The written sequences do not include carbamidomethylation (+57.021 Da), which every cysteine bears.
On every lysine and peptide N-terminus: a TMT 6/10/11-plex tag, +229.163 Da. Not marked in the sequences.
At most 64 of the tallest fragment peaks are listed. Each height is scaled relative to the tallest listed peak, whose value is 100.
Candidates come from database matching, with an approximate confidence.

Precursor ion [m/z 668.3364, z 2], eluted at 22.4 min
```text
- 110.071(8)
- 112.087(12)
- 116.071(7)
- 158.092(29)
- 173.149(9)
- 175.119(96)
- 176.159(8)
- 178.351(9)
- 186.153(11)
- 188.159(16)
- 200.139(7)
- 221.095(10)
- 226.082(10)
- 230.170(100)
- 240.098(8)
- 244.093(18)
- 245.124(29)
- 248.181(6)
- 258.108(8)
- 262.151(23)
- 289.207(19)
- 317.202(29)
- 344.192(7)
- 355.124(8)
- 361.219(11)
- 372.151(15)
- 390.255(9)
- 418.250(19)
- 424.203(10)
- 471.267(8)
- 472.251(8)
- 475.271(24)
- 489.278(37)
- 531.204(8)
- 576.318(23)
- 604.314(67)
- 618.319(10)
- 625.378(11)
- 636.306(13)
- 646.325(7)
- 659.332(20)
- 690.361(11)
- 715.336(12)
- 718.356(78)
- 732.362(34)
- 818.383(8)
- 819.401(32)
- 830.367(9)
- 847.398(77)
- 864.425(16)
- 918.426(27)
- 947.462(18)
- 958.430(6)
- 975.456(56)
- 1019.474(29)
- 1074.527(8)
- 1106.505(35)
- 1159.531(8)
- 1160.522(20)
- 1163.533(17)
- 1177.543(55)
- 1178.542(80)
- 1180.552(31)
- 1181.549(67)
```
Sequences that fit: {"STGENEQVSR": "99%"}
Modifications: only the fixed ones
Observed mass: 1334.658 Da
Explained peaks:
imm(R-NH3) 112.09
y1-NH3 158.09
y1 175.12
int EN-H2O 226.08
intact tag 230.17
int EQ-H2O 240.10
int EN 244.09
y2-NH3 245.12
int EQ 258.11
y2 262.15
a1 289.21
b1 317.20
y3-NH3 344.19
y3 361.22
int NEQ 372.15
a2 390.26
b2 418.25
y4-H2O 471.27
y4-NH3 472.25
b3 475.27
y4 489.28
a4 576.32
b4 604.31
y5 618.32
prec-H2O++ 659.33
a5 690.36
y6-NH3 715.34
b5 718.36
y6 732.36
a6 819.40
b6-NH3 830.37
b6 847.40
y8 918.43
a7 947.46
b7-NH3 958.43
b7 975.46
y9 1019.47
b8 1074.53

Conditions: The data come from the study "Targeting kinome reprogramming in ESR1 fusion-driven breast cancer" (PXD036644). The study's record names Homo sapiens and Mus musculus. Experimental condition: material: patient-derived xenograft tumor; clinical group: ER-positive breast cancer; fraction: 04. Protein cleavage by trypsin. Which instrument and fragmentation? LTQ Orbitrap and HCD.